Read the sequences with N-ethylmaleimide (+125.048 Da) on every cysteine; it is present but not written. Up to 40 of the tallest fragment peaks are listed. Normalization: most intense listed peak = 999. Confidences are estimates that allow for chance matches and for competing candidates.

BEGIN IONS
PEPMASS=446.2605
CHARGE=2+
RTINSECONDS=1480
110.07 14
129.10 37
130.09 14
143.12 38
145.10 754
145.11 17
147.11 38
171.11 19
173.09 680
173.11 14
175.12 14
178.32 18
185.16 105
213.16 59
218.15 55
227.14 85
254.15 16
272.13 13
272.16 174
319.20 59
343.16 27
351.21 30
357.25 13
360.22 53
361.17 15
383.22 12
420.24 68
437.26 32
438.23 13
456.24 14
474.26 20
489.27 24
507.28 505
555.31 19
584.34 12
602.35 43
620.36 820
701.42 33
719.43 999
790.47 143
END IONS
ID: TAVLSTTAK
Estimated confidence: almost certain, 99%
Monoisotopic mass: 890.5073 Da
Error: -1.0 ppm
Intensity explained: 94%
Bond coverage: 8 of 8
Precursor neutral mass: 890.506 Da
Stretches of unproven order: none
Peak labels:
y1-H2O	129.10
y1-NH3	130.09
int. AV-CO	143.12
a2	145.10
y1	147.11
int. AV	171.11
b2	173.09
int. VL-CO	185.16
int. VL	213.16
y2	218.15
b3-H2O	254.15
b3	272.16
y3	319.20
y7-H2O 2+	351.21
y7 2+	360.22
int. STTA	361.17
y4	420.24
precursor-H2O 2+	437.26
y5-H2O	489.27
y5	507.28
b6-H2O	555.31
y6-H2O	602.35
y6	620.36
y7-H2O	701.42
y7	719.43
y8	790.47

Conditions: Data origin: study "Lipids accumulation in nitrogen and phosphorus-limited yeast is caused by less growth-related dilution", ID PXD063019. The study's record names Yarrowia lipolytica and Rhodotorula toruloides. The study tests whether lipid accumulation in nitrogen- or phosphorus-limited oleaginous yeasts comes from higher lipid biosynthetic flux or from less dilution by growth, using 13C-glucose tracing and quantitative proteomics in Rhodotorula toruloides and Yarrowia lipolytica. These runs are label-free, absolute-quantification proteomics of R. toruloides lysate spiked with the UPS2 standard and fractionated by reverse-phase HPLC. Experimental condition: strain: IFO0880; material: cells; method: label-free data-dependent acquisition, Orbitrap Fusion Lumos. The proteins were cleaved with trypsin. The technique used to fragment the peptides was HCD.